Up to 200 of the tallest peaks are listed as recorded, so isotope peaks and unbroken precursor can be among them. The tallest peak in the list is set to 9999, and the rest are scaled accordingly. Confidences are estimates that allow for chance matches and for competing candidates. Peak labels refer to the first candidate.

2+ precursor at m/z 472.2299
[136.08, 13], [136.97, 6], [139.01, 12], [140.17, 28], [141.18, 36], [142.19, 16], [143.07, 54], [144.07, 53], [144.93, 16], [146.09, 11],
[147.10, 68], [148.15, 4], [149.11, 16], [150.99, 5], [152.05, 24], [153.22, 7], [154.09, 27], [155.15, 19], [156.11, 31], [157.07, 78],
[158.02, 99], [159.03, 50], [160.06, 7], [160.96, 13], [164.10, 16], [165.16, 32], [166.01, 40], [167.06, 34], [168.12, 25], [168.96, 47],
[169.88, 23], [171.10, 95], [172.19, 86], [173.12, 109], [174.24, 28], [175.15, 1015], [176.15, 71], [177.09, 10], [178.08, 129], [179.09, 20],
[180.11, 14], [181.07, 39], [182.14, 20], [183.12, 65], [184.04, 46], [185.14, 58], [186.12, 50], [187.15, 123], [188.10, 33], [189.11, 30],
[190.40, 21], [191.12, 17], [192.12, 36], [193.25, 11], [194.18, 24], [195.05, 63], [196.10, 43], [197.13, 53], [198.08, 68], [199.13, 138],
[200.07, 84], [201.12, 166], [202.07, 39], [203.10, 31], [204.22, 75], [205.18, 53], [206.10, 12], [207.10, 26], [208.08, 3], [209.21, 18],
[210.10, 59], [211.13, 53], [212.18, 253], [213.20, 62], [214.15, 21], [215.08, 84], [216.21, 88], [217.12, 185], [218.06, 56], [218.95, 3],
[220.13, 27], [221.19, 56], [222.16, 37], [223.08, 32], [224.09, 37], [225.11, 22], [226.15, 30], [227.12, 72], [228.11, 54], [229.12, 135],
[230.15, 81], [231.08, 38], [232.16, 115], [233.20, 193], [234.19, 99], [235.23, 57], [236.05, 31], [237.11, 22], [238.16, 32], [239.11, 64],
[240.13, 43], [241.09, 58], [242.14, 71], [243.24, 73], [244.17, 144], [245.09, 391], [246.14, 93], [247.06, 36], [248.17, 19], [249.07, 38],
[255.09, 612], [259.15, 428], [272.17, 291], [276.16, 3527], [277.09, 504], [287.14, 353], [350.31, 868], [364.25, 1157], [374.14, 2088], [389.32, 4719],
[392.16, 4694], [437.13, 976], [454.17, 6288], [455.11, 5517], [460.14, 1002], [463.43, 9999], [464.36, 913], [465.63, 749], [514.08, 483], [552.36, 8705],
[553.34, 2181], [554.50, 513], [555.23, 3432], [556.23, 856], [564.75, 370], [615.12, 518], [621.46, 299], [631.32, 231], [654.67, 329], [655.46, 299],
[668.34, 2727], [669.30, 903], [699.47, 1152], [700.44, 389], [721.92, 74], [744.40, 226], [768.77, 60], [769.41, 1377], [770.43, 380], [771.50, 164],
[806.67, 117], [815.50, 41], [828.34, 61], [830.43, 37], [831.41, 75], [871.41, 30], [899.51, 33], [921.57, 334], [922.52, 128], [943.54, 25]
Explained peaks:
* 175.15 = y1 +R
* 276.16 = y2 +T
* 389.32 = y3 +I
* 552.36 = y4 +Y
* 699.47 = y5 +F
* 350.31 = y5 2+
* 245.09 = b2 +[Formyl]-DT
* 392.16 = b3 +F
* 555.23 = b4 +Y
* 668.34 = b5 +I
* 769.41 = b6 +T
* 259.15 = y2-NH3
* 374.14 = b3-H2O
* 364.25 = a3
* 463.43 = parent-H2O 2+
* 553.34 = y4 13C
* 556.23 = b4 13C
* 669.30 = b5 13C
* 700.44 = y5 13C
* 770.43 = b6 13C
Proposed peptide: [Formyl]-DTFYITR (more likely than not); or DT[Formyl]FYITR (less likely)
The fragments leave the site open.
Taxon: Saccharomyces cerevisiae

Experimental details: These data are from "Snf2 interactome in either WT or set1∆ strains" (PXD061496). Material from Saccharomyces cerevisiae was analysed. The study asks whether the histone H3K4 methyltransferase complex SET1C/COMPASS interacts with and methylates the SWI/SNF remodeler subunit Snf2 in vivo. GFP-tagged Snf2 was affinity-purified with GFP nanobodies from wild-type and set1 deletion yeast strains (three biological replicates each, plus untagged controls), and co-purifying proteins and modifications were identified by LC-MS/MS. Sample conditions: material: Snf2-GFP affinity purification; extract: GFP nanobody pull-down, in-gel trypsin digest. Enzymatic digestion was performed using trypsin. Measurements were performed with Orbitrap Fusion as the instrument. Low-resolution MS/MS; allow 0.5 m/z on fragment masses.